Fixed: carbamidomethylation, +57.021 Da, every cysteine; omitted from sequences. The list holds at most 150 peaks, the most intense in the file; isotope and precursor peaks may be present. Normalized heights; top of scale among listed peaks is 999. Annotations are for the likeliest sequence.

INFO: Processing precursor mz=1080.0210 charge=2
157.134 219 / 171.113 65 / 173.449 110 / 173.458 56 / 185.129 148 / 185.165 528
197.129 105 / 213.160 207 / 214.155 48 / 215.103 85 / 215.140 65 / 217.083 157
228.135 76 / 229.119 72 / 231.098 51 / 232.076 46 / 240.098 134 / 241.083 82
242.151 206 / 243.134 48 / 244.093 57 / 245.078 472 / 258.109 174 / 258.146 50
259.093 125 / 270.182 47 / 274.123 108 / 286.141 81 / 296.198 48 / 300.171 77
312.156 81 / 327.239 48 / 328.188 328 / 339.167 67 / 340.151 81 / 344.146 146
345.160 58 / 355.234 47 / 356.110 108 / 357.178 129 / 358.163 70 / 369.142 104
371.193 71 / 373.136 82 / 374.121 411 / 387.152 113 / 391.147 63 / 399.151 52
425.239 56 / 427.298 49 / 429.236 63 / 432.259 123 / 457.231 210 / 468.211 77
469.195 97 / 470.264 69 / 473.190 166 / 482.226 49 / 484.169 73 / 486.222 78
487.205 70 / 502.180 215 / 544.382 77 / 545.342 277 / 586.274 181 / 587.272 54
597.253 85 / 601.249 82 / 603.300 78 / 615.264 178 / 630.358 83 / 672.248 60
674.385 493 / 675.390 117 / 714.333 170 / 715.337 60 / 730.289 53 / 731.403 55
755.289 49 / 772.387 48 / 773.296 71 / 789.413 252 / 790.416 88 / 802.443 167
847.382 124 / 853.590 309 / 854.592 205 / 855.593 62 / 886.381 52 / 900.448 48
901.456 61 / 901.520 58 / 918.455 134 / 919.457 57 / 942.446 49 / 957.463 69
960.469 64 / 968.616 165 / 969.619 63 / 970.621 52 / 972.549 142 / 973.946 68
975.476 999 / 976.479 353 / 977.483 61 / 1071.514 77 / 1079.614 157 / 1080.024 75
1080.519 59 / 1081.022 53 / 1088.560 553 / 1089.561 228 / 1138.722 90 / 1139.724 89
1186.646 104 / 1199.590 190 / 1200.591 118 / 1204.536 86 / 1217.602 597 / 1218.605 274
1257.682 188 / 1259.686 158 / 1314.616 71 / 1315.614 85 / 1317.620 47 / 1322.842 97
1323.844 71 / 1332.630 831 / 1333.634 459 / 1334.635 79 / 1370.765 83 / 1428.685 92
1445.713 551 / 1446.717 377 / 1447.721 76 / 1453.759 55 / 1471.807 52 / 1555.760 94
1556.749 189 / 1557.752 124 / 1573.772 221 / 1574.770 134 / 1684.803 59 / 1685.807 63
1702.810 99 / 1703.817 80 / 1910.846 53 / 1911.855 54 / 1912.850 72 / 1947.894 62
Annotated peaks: 432.259 [y3 +REK], 545.342 [y4 +L], 674.385 [y5 +E], 789.413 [y6 +D], 918.455 [y7 +E], 975.476 [y8 +G], 1088.560 [y9 +L], 1217.602 [y10 +E], 1332.630 [y11 +D], 1445.713 [y12 +L], 1573.772 [y13 +Q], 1702.810 [y14 +E], 973.946 [y16++ +DE], 213.160 [b2 +IV], 328.188 [b3 +D], 457.231 [b4 +E], 586.274 [b5 +E], 714.333 [b6 +Q], 942.446 [b8 +LD], 258.146 [y2-H2O], 772.387 [y6-NH3], 900.448 [y7-H2O], 957.463 [y8-H2O], 1199.590 [y10-H2O], 1314.616 [y11-H2O], 1315.614 [y11-NH3], 1428.685 [y12-NH3], 1555.760 [y13-H2O], 1556.749 [y13-NH3], 1684.803 [y14-H2O], 185.165 [a2], 429.236 [a4], 1071.514 [precursor-NH3++], 1080.024 [precursor++], 171.113 [int(LG)], 214.155 [int(QL-CO)], 215.103 [int(VD)], 215.140 [int(EL-CO)], 217.083 [int(DE-CO)], 229.119 [int(LD)], 231.098 [int(EE-CO)], 240.098 [int(EQ-H2O)], 241.083 [int(EE-H2O)], 242.151 [int(QL)], 243.134 [int(EL)], 245.078 [int(DE)], 258.109 [int(EQ)], 259.093 [int(EE)], 340.151 [int(LDE-H2O)], 344.146 [int(VDE)], 356.110 [int(DEE-H2O)], 357.178 [int(QLD)], 358.163 [int(LDE)], 369.142 [int(EEQ-H2O)], 371.193 [int(EQL)], 374.121 [int(DEE)], 387.152 [int(EEQ)], 473.190 [int(VDEE)], 486.222 [int(EQLD)], 487.205 [int(EDEL)], 502.180 [int(DEEQ)], 587.272 [b5 isotope], 675.390 [y5 isotope], 715.337 [b6 isotope], 790.416 [y6 isotope], 919.457 [y7 isotope], 976.479 [y8 isotope], 977.483 [y8 2nd isotope], 1080.519 [precursor++ isotope], 1081.022 [precursor++ 2nd isotope], 1089.561 [y9 isotope], 1200.591 [y10-H2O isotope], 1218.605 [y10 isotope], 1333.634 [y11 isotope], 1334.635 [y11 2nd isotope], 1446.717 [y12 isotope], 1447.721 [y12 2nd isotope], 1557.752 [y13-NH3 isotope], 1574.770 [y13 isotope], 1685.807 [y14-H2O isotope], 1703.817 [y14 isotope]
Best candidate: IVDEEQLDELGEDELREK, probability 99%
Modifications: none
Formula: C90H147N23O38
Share of listed intensity explained: 71%
Bond coverage: 14 of 17
Protein match: RNA polymerase sigma factor SigA (rpoD, D5RBS4)
Taxon: Fusobacterium nucleatum
Precursor neutral mass: 2158.027 Da
Residues whose order the peaks leave open: I1-V2, R16-K18

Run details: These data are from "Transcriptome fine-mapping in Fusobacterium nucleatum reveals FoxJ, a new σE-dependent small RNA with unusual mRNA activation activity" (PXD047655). Sampled organism(s): Fusobacterium nucleatum subsp. nucleatum ATCC 23726. Experimental condition: strain: ATCC 23726; material: cells; genome: NZ_CP028109.1. Digestion enzyme: trypsin. Run on Orbitrap Fusion, fragmented with HCD.